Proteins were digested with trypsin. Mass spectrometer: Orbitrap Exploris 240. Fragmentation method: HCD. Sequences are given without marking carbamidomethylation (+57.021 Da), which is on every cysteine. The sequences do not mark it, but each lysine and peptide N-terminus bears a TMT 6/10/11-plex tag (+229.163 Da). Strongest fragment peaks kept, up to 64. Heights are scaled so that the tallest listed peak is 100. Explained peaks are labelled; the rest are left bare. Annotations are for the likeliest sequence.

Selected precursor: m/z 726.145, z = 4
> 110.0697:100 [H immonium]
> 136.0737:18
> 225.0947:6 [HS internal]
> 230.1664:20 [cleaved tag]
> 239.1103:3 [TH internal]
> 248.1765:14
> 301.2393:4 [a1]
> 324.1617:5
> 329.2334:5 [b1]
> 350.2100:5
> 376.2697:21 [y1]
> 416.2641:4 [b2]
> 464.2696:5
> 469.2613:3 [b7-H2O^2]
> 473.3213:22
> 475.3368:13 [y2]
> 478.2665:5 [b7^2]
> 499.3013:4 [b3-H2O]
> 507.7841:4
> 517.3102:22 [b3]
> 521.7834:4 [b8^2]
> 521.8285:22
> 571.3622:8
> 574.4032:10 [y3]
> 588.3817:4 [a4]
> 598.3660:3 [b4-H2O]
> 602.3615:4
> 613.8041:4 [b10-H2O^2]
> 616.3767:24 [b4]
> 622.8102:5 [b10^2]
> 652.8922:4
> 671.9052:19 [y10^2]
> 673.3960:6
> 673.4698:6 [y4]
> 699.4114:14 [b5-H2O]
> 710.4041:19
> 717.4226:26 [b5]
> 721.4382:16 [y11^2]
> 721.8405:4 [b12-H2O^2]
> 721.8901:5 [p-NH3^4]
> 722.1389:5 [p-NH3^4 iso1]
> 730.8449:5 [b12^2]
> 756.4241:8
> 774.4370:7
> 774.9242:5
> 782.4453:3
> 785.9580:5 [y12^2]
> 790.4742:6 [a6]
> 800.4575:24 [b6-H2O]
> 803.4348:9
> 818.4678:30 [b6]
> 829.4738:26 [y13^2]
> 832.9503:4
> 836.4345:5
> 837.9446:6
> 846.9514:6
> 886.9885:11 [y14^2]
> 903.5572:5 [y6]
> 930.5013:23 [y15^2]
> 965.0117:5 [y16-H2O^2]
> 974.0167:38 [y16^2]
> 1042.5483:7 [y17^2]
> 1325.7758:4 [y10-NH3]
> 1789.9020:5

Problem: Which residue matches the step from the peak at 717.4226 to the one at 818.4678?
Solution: The match is threonine (T): gap 101.0452, residue mass 101.0477.

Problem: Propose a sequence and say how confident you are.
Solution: VSTVTTHSSDSEVPSRVTEVVVK
Probability: 99%

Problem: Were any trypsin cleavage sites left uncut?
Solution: It contains 1, located after R16.

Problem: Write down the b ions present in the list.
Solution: b1, b2, b3, b4, b5, b6, b7, b8, b10 and b12.